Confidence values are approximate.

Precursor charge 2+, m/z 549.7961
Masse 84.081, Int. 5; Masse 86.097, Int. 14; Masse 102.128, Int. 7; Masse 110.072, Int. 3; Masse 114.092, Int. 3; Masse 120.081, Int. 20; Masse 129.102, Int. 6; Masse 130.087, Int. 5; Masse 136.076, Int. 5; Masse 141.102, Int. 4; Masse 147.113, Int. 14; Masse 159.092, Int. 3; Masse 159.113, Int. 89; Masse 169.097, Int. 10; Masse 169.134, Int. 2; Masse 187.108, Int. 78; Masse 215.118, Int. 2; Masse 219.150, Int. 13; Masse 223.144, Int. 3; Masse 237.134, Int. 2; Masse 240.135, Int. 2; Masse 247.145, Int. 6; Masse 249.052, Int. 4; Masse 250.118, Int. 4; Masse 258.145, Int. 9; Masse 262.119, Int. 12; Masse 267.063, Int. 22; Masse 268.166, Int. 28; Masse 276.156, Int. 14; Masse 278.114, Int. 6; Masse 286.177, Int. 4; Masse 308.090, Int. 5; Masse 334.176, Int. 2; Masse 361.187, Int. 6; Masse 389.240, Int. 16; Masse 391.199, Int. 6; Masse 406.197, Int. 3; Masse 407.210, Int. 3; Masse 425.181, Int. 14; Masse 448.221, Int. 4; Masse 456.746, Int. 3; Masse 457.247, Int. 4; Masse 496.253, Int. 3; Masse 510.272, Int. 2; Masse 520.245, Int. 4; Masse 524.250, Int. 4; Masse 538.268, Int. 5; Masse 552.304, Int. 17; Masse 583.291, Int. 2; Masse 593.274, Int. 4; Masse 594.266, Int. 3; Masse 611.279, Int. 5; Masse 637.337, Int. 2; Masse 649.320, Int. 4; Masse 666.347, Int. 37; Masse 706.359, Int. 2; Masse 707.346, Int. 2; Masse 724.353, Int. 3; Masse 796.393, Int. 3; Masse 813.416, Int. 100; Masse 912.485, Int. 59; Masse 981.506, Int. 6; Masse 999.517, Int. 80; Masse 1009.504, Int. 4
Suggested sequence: VSVFNYLEK [very strong, 99%]
Elemental formula: C52H79N11O15 | Monoisotopic mass: 1097.5757 Da | Precursor mass error: +1.8 ppm | Explained intensity: 88% | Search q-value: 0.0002 | Observed mass: 1097.578 Da | Residues the ladder does not order: none
Explained peaks: 813.416 y6+; 159.113 a2+; 999.517 y8+; 187.108 b2+; 912.485 y7+; 666.347 y5+; 268.166 b3-H2O+; 120.081 Imm-F; 552.304 y4+; 389.240 y3+; 276.156 y2+; 425.181 int. FNY; 86.097 Imm-L/I; 147.113 y1+; 219.150 int. VF-CO; 262.119 int. FN; 169.097 b2-H2O+; 258.145 y2-H2O+; 981.506 y8-H2O+; 361.187 int. VFN; 129.102 y1-H2O+; 391.199 int. NYL; 278.114 int. NY; 247.145 int. VF; 538.268 int. FNYL; 84.081 Imm-K-NH3; 136.076 Imm-Y; 130.087 y1-NH3+; 524.250 int. VFNY; 286.177 b3+; 448.221 int. SVFN; 520.245 int. NYLE; 649.320 y5-NH3+; 250.118 int. NY-CO; 456.746 y7++; 796.393 y6-NH3+; 407.210 y6++; 406.197 int. YLE; 334.176 int. SVF

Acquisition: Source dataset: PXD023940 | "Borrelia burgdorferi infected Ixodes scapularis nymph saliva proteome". Sample conditions: organism: Ixodes scapularis; material: saliva. The digesting enzyme was trypsin. Tandem mass spectra were obtained on Q Exactive.